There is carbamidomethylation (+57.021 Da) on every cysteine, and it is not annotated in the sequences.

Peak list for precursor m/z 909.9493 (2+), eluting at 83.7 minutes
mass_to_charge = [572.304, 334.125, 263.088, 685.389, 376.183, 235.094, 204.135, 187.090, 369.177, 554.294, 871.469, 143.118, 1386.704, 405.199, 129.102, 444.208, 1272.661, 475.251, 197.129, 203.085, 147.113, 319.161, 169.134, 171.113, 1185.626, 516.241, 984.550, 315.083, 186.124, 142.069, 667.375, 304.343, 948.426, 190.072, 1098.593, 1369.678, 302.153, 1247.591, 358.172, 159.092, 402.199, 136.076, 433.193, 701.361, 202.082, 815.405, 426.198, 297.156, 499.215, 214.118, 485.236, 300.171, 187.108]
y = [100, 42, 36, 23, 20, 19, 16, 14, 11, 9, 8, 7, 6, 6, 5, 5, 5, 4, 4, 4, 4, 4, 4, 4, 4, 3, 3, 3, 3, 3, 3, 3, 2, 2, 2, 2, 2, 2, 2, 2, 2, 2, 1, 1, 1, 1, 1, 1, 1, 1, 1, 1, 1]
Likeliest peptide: MMAVNSSNLWLPVGDGK (confident)
PTMs: none | Formula: C79H127N21O24S2 | Precursor error: +2.0 ppm | Intensity explained: 90% | Bonds covered: 15 of 16 | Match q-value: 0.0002 | Observed mass: 1817.884 Da
Peak assignments:
ion	m/z
y6	572.30
b3	334.13
b2	263.09
y7	685.39
y4	376.18
a2	235.09
y2	204.14
int(PVGD)	369.18
y6-18	554.29
y8	871.47
int(AV-28)	143.12
y13	1386.70
a4	405.20
y1-18	129.10
y12	1272.66
y5	475.25
int(PV)	197.13
int(MA)	203.09
y1	147.11
y3	319.16
int(PV-28)	169.13
int(AV)	171.11
y11	1185.63
y9	984.55
y2-18	186.12
y7-18	667.38
b9	948.43
y10	1098.59
y13-17	1369.68
int(MAV)	302.15
b11	1247.59
y4-18	358.17
imm. W	159.09
int(SSNL)	402.20
b4	433.19
int(NS)	202.08
int(PVGDG)	426.20
int(VN)	214.12
int(LW)	300.17
y2-17	187.11

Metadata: The digesting enzyme was trypsin. Acquisition instrument: Q Exactive.